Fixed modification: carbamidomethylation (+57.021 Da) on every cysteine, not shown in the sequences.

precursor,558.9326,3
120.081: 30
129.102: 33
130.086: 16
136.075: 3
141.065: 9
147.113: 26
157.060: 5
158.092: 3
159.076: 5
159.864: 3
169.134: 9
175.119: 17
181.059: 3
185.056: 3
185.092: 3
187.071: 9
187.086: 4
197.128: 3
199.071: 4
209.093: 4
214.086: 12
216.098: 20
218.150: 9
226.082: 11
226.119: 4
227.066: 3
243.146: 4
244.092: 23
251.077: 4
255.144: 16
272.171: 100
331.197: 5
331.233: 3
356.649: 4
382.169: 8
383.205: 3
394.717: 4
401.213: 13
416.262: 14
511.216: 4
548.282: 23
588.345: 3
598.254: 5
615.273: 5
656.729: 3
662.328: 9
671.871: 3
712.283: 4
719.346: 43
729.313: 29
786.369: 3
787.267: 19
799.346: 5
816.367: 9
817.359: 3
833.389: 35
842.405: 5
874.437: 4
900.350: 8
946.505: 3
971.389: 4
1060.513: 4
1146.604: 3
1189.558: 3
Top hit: NENKENINGNFEPR (prob. 99%)
Molecular formula: C69H107N23O26
Mass error: +0.1 ppm
Bonds covered: 11 of 13
Protein match: Isoform 3 of Autotaxin (ENPP2, Q13822-3)
Position in protein: 604-617
Annotated peaks: 272.171 (y2) | 719.346 (y6) | 833.389 (y7) | 120.081 (imm F) | 729.313 (b6) | 548.282 (y4) | 244.092 (b2) | 216.098 (a2) | 175.119 (y1) | 255.144 (y2-NH3) | 401.213 (y3) | 226.082 (b2-H2O) | 662.328 (y5) | 816.367 (y7-NH3) | 615.273 (b5) | 842.405 (b7) | 712.283 (b6-NH3) | 1060.513 (y9) | 243.146 (internal-NK) | 356.649 (b6-NH3++) | 1189.558 (y10) | 383.205 (y3-H2O) | 227.066 (b2-NH3) | 158.092 (y1-NH3)

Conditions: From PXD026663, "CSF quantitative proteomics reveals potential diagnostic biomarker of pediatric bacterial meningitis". Biological source: Homo sapiens. Recorded for this sample: material: cerebrospinal fluid. Digested with trypsin. MS/MS acquired on Q Exactive. Multiply charged fragments may be listed at their singly charged m/z, since the data were charge-deconvoluted.